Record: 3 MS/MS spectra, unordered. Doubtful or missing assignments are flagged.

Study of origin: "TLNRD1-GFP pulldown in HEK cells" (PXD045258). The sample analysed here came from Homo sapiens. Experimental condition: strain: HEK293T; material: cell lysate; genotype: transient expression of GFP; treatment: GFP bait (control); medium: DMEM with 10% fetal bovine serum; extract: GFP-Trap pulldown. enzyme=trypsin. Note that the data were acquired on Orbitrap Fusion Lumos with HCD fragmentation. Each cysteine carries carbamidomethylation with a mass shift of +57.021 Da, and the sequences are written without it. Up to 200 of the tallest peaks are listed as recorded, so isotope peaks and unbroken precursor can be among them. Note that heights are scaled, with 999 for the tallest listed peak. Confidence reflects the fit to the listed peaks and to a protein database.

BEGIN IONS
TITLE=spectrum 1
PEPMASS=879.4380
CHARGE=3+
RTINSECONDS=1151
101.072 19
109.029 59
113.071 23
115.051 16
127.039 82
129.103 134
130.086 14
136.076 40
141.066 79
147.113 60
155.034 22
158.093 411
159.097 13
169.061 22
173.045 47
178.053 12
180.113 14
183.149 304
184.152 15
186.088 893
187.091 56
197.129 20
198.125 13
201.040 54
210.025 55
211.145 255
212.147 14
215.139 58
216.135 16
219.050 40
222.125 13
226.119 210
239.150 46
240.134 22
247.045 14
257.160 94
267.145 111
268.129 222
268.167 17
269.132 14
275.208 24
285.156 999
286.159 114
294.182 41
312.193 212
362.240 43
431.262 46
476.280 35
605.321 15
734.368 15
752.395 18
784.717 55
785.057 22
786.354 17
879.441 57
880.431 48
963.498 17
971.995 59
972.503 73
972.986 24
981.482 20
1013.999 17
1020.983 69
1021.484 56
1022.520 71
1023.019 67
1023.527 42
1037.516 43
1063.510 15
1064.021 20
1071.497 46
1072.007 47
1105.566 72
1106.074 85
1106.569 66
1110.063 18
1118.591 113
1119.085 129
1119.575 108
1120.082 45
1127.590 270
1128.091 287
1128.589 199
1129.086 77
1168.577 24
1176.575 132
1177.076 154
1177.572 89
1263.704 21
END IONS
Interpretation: NAVPITPTLNREQLS[Phospho]TSEENSKK (possible) / NAVPITPTLNREQLSTS[Phospho]EENSKK (unlikely)
The fragments leave the site open.
From protein: Alpha-S2-casein (CSN1S2, P02663)
Peak identities for the first candidate:
- 101.072: imm Q
- 129.103: y1-H2O
- 130.086: y1-NH3
- 147.113: y1
- 158.093: a2
- 159.097: a2 13C
- 169.061: b2-NH3
- 183.149: PI-CO internal
- 184.152: PI-CO internal 13C
- 186.088: b2
- 187.091: b2 13C
- 197.129: VP internal
- 198.125: SK-H2O internal
- 211.145: PI internal
- 212.147: PI internal 13C
- 215.139: IT internal
- 216.135: SK internal
- 257.160: a3
- 267.145: b3-H2O
- 268.129: b3-NH3
- 268.167: AVP internal
- 269.132: b3-NH3 13C
- 275.208: y2
- 285.156: b3
- 286.159: b3 13C
- 294.182: PIT-H2O internal
- 312.193: PIT internal
- 362.240: y3
- 476.280: y4
- 605.321: y5
- 734.368: y6
- 784.717: y20³⁺
- 785.057: y20³⁺ 13C
- 879.441: precursor³⁺
- 971.995: y17-H3PO4²⁺
- 972.503: y17-H3PO4²⁺ 13C
- 1020.983: y17²⁺
- 1021.484: y17²⁺ 13C
- 1022.520: y18-H3PO4²⁺
- 1023.019: y18-H3PO4²⁺ 13C
- 1023.527: y18-H3PO4²⁺ 13C2
- 1071.497: y18²⁺
- 1072.007: y18²⁺ 13C
- 1127.590: y20-H3PO4²⁺
- 1128.091: y20-H3PO4²⁺ 13C
- 1128.589: y20-H3PO4²⁺ 13C2
- 1129.086: y20-H3PO4²⁺ 13C3
- 1176.575: y20²⁺
- 1177.076: y20²⁺ 13C
- 1177.572: y20²⁺ 13C2

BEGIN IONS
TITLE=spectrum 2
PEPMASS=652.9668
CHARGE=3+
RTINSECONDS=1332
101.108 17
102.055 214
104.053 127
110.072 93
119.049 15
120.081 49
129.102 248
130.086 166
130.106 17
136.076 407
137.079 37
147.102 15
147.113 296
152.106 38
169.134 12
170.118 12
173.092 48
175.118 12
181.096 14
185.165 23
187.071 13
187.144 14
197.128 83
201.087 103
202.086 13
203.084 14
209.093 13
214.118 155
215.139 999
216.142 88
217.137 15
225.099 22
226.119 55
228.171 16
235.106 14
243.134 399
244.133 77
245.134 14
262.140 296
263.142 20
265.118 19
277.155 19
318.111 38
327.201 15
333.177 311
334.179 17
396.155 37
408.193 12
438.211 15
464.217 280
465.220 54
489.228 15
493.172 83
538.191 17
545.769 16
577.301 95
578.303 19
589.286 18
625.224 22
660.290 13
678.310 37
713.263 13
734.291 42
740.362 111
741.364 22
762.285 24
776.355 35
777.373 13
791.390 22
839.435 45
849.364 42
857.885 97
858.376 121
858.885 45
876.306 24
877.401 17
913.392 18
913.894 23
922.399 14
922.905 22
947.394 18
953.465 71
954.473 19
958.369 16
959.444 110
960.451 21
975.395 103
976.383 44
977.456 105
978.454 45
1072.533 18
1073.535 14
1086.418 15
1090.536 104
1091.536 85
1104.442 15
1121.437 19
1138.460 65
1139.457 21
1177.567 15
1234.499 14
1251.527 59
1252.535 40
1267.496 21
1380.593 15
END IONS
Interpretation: LEYN[Ammonia-loss]YNSHNVYIMADK (unlikely) / LEYNYN[Ammonia-loss]SHNVYIMADK (unlikely)
The fragments leave the site open.
Peak identities for the first candidate:
- 101.108: imm K
- 102.055: imm E
- 104.053: imm M
- 110.072: imm H
- 129.102: y1-H2O
- 130.086: y1-NH3
- 130.106: y1-H2O 13C
- 136.076: imm Y
- 137.079: imm Y 13C
- 147.113: y1
- 187.071: AD internal
- 203.084: MA internal
- 214.118: NV internal
- 215.139: a2
- 216.142: a2 13C
- 217.137: IM-CO internal
- 225.099: SH internal
- 243.134: b2
- 245.134: IM internal
- 262.140: y2
- 263.142: y2 13C
- 277.155: YI internal
- 318.111: MAD internal
- 333.177: y3
- 334.179: y3 13C
- 408.193: YIM internal
- 438.211: SHNV internal
- 464.217: y4
- 465.220: y4 13C
- 538.191: YN[Ammonia-loss]YN internal
- 545.769: y9²⁺
- 577.301: y5
- 578.303: y5 13C
- 589.286: y10²⁺
- 740.362: y6
- 741.364: y6 13C
- 776.355: y13²⁺
- 839.435: y7
- 849.364: y14-NH3²⁺
- 857.885: y14²⁺
- 913.392: y15-H2O²⁺
- 913.894: y15-NH3²⁺
- 922.399: y15²⁺
- 922.905: y15²⁺ 13C
- 953.465: y8
- 954.473: y8 13C
- 1072.533: y9-H2O
- 1073.535: y9-H2O 13C
- 1090.536: y9
- 1091.536: y9 13C
- 1177.567: y10
- 1380.593: b11

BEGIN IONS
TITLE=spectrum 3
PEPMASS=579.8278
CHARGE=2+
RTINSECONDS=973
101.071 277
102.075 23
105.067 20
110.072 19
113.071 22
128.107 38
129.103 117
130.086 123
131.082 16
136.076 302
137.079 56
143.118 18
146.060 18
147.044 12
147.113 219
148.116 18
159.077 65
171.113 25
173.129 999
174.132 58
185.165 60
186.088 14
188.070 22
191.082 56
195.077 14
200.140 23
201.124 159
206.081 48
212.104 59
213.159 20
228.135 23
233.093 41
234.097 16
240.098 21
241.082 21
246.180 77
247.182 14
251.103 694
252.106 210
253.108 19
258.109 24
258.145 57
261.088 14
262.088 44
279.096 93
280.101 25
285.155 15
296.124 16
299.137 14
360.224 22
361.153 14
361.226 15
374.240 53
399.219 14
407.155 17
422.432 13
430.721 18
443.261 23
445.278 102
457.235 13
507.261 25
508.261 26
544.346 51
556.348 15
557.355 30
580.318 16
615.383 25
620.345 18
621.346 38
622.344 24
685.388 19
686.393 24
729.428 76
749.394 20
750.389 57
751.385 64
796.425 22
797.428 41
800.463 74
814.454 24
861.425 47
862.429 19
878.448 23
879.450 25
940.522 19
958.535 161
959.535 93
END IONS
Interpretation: SIGTANAVAGAVK (confident)
From protein: Nuclear pore complex protein Nup160 (NUP160, Q12769); Peptide ends: one end was not made by the enzyme; Stretches of unproven order: S1-I2, G10-A11
Peak identities:
- 129.103: y1-H2O
- 130.086: y1-NH3
- 131.082: GT-CO internal
- 143.118: IG-CO internal
- 147.113: y1
- 148.116: y1 13C
- 159.077: GT internal
- 171.113: IG internal
- 173.129: a2
- 174.132: a2 13C
- 186.088: AN internal
- 201.124: b2
- 228.135: VAG internal
- 246.180: y2
- 247.182: y2 13C
- 258.145: b3
- 285.155: NAV internal
- 374.240: y4
- 445.278: y5
- 544.346: y6
- 615.383: y7
- 729.428: y8
- 800.463: y9
- 940.522: y11-H2O
- 958.535: y11
- 959.535: y11 13C